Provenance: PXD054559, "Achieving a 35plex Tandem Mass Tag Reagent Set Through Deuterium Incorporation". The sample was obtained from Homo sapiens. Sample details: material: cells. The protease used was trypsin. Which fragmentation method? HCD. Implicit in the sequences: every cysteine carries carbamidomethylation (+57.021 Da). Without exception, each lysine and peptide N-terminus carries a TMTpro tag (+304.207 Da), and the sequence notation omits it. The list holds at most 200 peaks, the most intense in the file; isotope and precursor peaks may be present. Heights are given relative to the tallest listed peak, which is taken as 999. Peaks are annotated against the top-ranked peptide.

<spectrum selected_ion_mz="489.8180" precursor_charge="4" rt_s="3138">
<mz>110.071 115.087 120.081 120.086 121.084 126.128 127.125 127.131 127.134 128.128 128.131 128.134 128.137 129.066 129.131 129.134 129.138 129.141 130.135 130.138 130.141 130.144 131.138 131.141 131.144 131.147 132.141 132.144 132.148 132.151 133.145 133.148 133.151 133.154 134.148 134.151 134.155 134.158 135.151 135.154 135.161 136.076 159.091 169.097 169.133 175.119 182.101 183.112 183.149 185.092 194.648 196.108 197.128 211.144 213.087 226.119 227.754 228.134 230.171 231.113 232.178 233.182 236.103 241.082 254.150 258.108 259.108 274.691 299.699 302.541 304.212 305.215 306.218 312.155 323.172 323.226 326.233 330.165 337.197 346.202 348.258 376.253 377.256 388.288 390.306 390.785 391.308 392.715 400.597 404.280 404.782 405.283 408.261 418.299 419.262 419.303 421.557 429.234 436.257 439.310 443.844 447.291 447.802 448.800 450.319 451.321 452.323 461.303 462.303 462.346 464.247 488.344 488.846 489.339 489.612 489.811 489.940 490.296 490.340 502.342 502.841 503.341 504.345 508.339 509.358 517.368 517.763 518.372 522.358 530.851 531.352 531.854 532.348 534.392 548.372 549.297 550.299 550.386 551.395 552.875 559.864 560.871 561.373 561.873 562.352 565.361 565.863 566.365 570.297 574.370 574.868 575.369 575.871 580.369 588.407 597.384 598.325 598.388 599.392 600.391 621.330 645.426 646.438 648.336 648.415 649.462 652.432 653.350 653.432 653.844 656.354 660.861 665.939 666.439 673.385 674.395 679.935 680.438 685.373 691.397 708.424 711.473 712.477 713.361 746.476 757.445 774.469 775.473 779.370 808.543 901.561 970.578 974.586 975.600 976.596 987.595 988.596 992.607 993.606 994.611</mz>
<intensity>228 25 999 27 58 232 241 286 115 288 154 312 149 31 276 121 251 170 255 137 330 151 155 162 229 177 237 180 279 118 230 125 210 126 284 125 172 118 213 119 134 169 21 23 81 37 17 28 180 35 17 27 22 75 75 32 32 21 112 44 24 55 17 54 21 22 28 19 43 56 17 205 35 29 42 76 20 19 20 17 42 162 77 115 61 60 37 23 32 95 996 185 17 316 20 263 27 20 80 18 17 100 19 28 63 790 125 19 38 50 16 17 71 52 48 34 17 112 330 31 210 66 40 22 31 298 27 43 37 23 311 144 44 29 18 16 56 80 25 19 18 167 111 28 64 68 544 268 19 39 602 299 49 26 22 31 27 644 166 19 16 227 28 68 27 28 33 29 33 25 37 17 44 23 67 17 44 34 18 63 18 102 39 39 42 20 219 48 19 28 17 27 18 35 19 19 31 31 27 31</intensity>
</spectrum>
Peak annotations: 451.321 [y1]; 598.388 [y2]; 299.699 [y2^2]; 711.473 [y3]; 376.253 [b1]; 404.782 [b2^2]; 502.841 [b4^2]; 531.352 [b5^2]; 574.868 [b6^2]; 679.935 [b8^2]; 565.863 [b6-H2O^2]; 348.258 [a1]; 169.133 [int. PV-CO]; 183.149 [int. PL-CO]; 185.092 [int. SP]; 197.128 [int. PV]; 211.144 [int. PL]; 254.150 [int. PVG]; 120.081 [imm(F)]; 305.215 [intact tag]; 126.128 [tag reporter]; 127.125 [tag reporter]; 127.131 [tag reporter]; 127.134 [tag reporter]; 128.128 [tag reporter]; 128.131 [tag reporter]; 128.134 [tag reporter]; 128.137 [tag reporter]; 129.131 [tag reporter]; 129.134 [tag reporter]; 129.138 [tag reporter]; 129.141 [tag reporter]; 130.135 [tag reporter]; 130.138 [tag reporter]; 130.141 [tag reporter]; 130.144 [tag reporter]; 131.138 [tag reporter]; 131.141 [tag reporter]; 131.144 [tag reporter]; 131.147 [tag reporter]; 132.141 [tag reporter]; 132.144 [tag reporter]; 132.148 [tag reporter]; 132.151 [tag reporter]; 133.145 [tag reporter]; 133.148 [tag reporter]; 133.151 [tag reporter]; 133.154 [tag reporter]; 134.148 [tag reporter]; 134.151 [tag reporter]; 134.155 [tag reporter]; 134.158 [tag reporter]; 135.151 [tag reporter]; 135.154 [tag reporter]; 135.161 [tag reporter]; 121.084 [imm(F) iso1]; 306.218 [intact tag iso1]; 377.256 [b1 iso1]; 405.283 [b2^2 iso1]; 452.323 [y1 iso1]; 503.341 [b4^2 iso1]; 531.854 [b5^2 iso1]; 566.365 [b6-H2O^2 iso1]; 575.369 [b6^2 iso1]; 575.871 [b6^2 iso2]; 599.392 [y2 iso1]; 600.391 [y2 iso2]; 680.438 [b8^2 iso1]; 712.477 [y3 iso1]
Suggested sequence: AKPVGSPLFK 99%
Elemental formula: C74[13C]21H157N15[15N]6O21; Calculated mass: 1955.2390 Da; Precursor error: +2.0 ppm; Explained intensity: 69%; From protein: PHD finger protein 3 (PHF3, Q92576); Location: 278-287; Organism: Homo sapiens; Neutral mass: 1955.243 Da; Residues whose order the peaks leave open: P3-V4